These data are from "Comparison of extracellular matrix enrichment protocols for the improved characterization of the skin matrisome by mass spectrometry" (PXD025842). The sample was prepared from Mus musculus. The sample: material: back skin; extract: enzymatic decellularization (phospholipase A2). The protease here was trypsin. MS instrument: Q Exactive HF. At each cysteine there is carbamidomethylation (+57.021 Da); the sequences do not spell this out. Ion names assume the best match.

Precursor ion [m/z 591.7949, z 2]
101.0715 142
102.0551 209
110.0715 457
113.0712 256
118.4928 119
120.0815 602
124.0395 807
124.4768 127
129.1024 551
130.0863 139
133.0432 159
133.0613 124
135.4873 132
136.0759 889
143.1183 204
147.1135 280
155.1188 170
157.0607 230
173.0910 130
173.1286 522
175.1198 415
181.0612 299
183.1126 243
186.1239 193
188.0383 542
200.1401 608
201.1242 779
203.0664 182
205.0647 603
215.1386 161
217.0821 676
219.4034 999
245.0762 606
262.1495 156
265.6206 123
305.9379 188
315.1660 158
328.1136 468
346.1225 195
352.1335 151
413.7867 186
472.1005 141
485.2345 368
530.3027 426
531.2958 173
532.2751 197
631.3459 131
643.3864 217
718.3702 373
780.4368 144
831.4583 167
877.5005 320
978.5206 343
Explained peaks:
| m/z | ion |
|---|---|
| 147.11 | y1 +K |
| 532.28 | y5 |
| 631.35 | y6 +V |
| 718.37 | y7 +S |
| 831.46 | y8 +L |
| 978.52 | y9 +F |
| 205.06 | b2 +GM[Oxidation] |
| 352.13 | b3 +F |
| 129.10 | y1-H2O |
| 130.09 | y1-NH3 |
| 101.07 | imm. Q |
| 120.08 | imm. F |
Candidate sequences:
- GM[Oxidation]FLSVAAQDK 99%
Monoisotopic mass: 1181.5751 Da
Mass error: +0.2 ppm
Share of listed intensity explained: 21%
Protein match: Sushi domain-containing protein 2 (Susd2, Q9DBX3)
Residues the ladder does not order: G1-M2, A7-D10